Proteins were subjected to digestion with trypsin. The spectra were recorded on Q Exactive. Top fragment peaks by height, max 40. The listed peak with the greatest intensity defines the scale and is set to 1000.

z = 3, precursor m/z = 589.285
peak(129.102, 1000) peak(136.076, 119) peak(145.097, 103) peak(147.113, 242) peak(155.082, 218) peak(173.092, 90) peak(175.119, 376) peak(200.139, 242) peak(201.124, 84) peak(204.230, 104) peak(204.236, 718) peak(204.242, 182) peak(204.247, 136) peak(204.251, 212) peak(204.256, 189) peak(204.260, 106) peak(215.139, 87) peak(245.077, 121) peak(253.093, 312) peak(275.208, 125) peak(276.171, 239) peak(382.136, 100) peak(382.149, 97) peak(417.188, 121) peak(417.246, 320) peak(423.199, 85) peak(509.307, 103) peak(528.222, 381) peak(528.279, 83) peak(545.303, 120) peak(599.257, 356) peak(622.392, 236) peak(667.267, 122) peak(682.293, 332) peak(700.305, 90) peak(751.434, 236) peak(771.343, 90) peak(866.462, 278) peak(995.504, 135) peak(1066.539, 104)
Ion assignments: 129.10: y1-18, 528.22: b4, 599.26: b5, 682.29: b6-18, 253.09: b2, 866.46: y7, 147.11: y1, 622.39: y5, 751.43: y6, 995.50: y8, 275.21: y2, 1066.54: y9, 509.31: y4, 382.15: b3-18, 771.34: b7, 700.31: b6
Match: HDFQATAEDELSFKK - near certain, 99%
Molecular formula: C78H116N20O27
Intensity explained: 49%
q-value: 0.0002
Neutral mass: 1764.833 Da
Stretches of unproven order: H1-D2, F3-Q4, S12-F13